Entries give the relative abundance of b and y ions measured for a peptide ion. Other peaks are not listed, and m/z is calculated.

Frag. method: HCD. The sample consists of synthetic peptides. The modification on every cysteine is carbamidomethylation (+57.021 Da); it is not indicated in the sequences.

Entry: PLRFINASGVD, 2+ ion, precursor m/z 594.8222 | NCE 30
134.045 0.06 y1 | 211.144 0.01 b2 | 233.113 0.14 y2
290.135 0.03 y3 | 367.245 0.05 b3 | 371.224 0.07 b6++
377.167 0.04 y4 | 406.742 0.08 b7++ | 448.204 0.01 y5
450.259 0.07 b8++ | 478.769 0.27 b9++ | 514.314 0.19 b4
528.303 0.03 b10++ | 627.398 0.09 b5 | 741.441 0.11 b6
812.478 0.15 b7 | 899.510 0.17 b8 | 956.531 1.00 b9
978.500 0.03 y9 | 1055.600 0.03 b10 | 1091.584 0.02 y10

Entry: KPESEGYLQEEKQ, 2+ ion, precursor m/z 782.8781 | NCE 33
147.076 0.62 y1 | 226.155 0.47 b2 | 275.171 1.00 y2
355.198 0.25 b3 | 404.214 0.31 y3 | 442.230 0.09 b4
452.724 0.06 b8++ | 516.753 0.06 b9++ | 533.257 0.22 y4
571.272 0.19 b5 | 581.275 0.09 b10++ | 628.294 0.19 b6
661.315 0.22 y5 | 709.844 0.12 b12++ | 718.831 0.44 y12++
791.357 0.66 b7 | 904.441 0.66 b8 | 937.463 0.03 y7
994.484 0.16 y8 | 1032.500 0.37 b9 | 1123.527 0.06 y9
1161.542 0.41 b10 | 1210.559 0.19 y10 | 1290.585 0.41 b11
1339.601 0.09 y11 | 1418.680 0.06 b12 | 1436.654 0.16 y12

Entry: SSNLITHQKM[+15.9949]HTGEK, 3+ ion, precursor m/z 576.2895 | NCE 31
147.113 0.31 y1 | 175.071 0.47 b2 | 289.114 0.29 b3
333.177 0.13 y3 | 402.198 0.28 b4 | 434.225 0.14 y4
487.740 0.10 y8++ | 556.269 0.22 y9++ | 571.283 0.26 y5
606.793 0.70 y10++ | 663.335 1.00 y11++ | 697.846 0.11 b12++
718.319 0.11 y6 | 719.877 0.57 y12++ | 776.899 0.72 y13++
820.415 0.20 y14++ | 846.414 0.15 y7 | 974.472 0.12 y8
1111.531 0.08 y9 | 1212.579 0.08 y10

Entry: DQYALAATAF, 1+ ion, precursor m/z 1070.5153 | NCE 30
237.123 0.05 y2 | 244.093 0.72 b2 | 407.156 0.92 b3
478.193 1.00 b4 | 480.245 0.06 y5 | 591.277 0.38 b5
662.314 0.42 b6 | 733.352 0.16 b7 | 834.399 0.08 b8